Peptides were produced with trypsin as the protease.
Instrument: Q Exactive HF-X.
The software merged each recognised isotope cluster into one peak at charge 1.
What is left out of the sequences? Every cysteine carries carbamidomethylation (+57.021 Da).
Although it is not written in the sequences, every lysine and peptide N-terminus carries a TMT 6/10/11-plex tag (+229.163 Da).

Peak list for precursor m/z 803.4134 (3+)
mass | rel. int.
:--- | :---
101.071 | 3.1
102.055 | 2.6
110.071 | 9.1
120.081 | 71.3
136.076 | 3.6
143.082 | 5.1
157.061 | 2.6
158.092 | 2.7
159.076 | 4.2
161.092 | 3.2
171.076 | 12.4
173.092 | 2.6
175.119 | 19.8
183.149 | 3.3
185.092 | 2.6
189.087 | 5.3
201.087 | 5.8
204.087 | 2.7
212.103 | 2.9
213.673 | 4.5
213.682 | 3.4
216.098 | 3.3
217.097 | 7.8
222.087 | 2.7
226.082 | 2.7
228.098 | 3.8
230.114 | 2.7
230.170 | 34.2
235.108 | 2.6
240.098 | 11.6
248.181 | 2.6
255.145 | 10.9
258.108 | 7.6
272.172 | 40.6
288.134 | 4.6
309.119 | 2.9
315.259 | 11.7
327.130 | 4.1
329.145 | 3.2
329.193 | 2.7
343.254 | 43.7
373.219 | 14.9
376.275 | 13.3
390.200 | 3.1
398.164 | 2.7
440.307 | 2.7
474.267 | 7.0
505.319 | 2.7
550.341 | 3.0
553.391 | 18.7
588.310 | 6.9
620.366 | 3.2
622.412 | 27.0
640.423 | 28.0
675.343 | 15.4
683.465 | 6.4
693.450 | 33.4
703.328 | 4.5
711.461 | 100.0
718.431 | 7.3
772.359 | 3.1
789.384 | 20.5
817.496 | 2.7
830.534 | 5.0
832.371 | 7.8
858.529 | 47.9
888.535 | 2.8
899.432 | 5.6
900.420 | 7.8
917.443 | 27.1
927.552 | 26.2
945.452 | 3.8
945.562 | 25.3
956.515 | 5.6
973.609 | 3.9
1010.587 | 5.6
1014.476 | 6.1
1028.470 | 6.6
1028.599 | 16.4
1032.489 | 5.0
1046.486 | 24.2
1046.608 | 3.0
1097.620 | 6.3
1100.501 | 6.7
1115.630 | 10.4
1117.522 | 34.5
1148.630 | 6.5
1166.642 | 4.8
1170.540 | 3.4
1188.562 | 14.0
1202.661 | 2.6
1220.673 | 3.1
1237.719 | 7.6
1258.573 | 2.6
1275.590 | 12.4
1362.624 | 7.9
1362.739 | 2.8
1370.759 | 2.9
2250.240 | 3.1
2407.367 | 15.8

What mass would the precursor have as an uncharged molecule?
2407.218 Da, where the mass equals 3 times (m/z − 1.00728).

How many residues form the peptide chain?
Residue count: 21.

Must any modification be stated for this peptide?
No, there is none to report.

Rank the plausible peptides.
IPISAFSTSSAAEQNSNTTPR (confident, 99%)

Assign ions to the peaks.
101.07 Q immonium, 102.06 E immonium, 120.08 F immonium, 143.08 AA internal, 158.09 y1-NH3, 159.08 SA internal, 161.09 ST-CO internal, 171.08 ST-H2O internal, 173.09 AE-CO internal, 175.12 y1, 189.09 ST internal, 201.09 AE internal, 212.10 SAA-H2O internal, 216.10 NT internal, 217.10 FS-H2O internal, 230.11 SAA internal, 230.17 cleaved tag, 235.11 FS internal, 240.10 EQ-H2O internal, 255.15 y2-NH3, 258.11 EQ internal, 272.17 y2, 315.26 a1, 329.15 AEQ internal, 343.25 b1, 373.22 y3, 440.31 b2, 474.27 y4, 553.39 b3, 588.31 y5, 622.41 b4-H2O, 640.42 b4, 675.34 y6, 683.47 a5, 693.45 b5-H2O, 711.46 b5, 772.36 y7-NH3, 789.38 y7, 830.53 a6, 858.53 b6, 899.43 y8-H2O, 900.42 y8-NH3, 917.44 y8, 927.55 b7-H2O, 945.56 b7, 1028.47 y9-H2O, 1028.60 b8-H2O, 1046.49 y9, 1046.61 b8, 1100.50 y10-NH3, 1115.63 b9-H2O, 1117.52 y10, 1170.54 y11-H2O, 1188.56 y11, 1202.66 b10-H2O, 1220.67 b10, 1258.57 y12-NH3, 1275.59 y12, 1362.62 y13, 1362.74 b12